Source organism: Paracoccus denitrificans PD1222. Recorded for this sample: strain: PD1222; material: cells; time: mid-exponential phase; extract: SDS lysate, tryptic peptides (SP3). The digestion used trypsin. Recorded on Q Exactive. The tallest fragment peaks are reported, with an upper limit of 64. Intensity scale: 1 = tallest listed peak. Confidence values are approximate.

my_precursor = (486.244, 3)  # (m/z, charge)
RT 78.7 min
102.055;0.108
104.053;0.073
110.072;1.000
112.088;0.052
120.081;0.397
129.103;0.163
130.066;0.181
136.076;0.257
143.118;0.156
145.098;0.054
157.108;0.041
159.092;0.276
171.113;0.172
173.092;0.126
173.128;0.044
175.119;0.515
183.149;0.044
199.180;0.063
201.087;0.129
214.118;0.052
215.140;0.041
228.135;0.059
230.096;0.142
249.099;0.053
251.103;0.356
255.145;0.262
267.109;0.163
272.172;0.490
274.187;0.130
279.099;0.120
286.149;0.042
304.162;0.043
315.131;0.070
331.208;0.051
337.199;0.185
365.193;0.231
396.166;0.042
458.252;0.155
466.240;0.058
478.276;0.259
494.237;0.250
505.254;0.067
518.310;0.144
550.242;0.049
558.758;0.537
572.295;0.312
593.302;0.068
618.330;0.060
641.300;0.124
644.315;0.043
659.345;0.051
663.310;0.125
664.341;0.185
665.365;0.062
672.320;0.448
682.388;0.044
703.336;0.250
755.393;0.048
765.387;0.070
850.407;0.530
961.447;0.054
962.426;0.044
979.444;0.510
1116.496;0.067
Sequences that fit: {"LGGLHEFMNWPR": "99%"}
Explained intensity: 68%
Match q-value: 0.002
Source protein: Queuine tRNA-ribosyltransferase (tgt, A1B392)
Position in protein: 81-92
Protein's organism: Paracoccus denitrificans
Neutral mass: 1455.710 Da
Order taken from the database: none
Marked peaks:
m/z 110.072: immonium H
m/z 558.758: y8 2+
m/z 850.407: y6
m/z 175.119: y1
m/z 979.444: y7
m/z 272.172: y2
m/z 672.320: y11 2+
m/z 120.081: immonium F
m/z 572.295: y4
m/z 159.092: immonium W
m/z 255.145: y2-NH3
m/z 478.276: b5
m/z 703.336: y5
m/z 365.193: internal-GGLH
m/z 171.113: b2
m/z 267.109: internal-HE
m/z 143.118: a2
m/z 458.252: y3
m/z 663.310: y11-H2O 2+
m/z 102.055: immonium E
m/z 104.053: immonium M
m/z 1116.496: y8
m/z 228.135: b3
m/z 961.447: y7-H2O
m/z 249.099: internal-HE-H2O
m/z 112.088: immonium R-NH3
m/z 550.242: y8-NH3 2+
m/z 962.426: y7-NH3
m/z 304.162: b6 2+
m/z 157.108: y1-H2O